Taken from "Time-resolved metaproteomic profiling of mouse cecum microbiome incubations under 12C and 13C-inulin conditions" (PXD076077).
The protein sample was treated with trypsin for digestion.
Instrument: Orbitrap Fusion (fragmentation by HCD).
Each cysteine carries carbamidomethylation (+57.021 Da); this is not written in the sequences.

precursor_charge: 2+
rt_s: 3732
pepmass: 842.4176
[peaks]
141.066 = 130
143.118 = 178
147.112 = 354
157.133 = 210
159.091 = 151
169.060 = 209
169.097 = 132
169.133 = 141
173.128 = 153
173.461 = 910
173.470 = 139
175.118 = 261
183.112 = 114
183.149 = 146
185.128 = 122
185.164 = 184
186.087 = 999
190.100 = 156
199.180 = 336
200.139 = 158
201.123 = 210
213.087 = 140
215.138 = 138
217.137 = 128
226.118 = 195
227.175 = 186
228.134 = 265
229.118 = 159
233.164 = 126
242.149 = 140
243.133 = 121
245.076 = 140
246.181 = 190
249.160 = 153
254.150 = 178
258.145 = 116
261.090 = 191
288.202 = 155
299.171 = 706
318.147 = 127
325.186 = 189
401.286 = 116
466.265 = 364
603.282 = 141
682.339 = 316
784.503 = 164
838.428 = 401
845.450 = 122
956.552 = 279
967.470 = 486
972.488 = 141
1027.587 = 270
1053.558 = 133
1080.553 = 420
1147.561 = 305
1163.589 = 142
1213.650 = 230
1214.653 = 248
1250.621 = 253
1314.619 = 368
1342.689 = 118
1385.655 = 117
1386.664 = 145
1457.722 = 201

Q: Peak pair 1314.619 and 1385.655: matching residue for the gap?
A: That is a gap of 71.036, so it matches alanine (A) (residue mass 71.037).

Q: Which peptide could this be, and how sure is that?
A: {"ANLASM[+15.9949]IEGVTDGYVK": "99%"}

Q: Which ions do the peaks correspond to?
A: y1 (147.112), b2-17 (169.060), b2 (186.087), y2 (246.181), int(GVT) (258.145), b3 (299.171), y4 (466.265), y6 (682.339), y8 (838.428), y9 (967.470), y10 (1080.553), y11-64 (1163.589), y12-64 (1250.621), y12 (1314.619), y13 (1385.655), y13 isotope (1386.664)
Probable co-eluting peptide: ILDDAEAGDNVGILLR [z=2] - y1 (175.118), b2 (227.175), y2 (288.202), y3 (401.286), y7 (784.503), y9 (956.552), y10 (1027.587), y13 (1342.689), y14 (1457.722)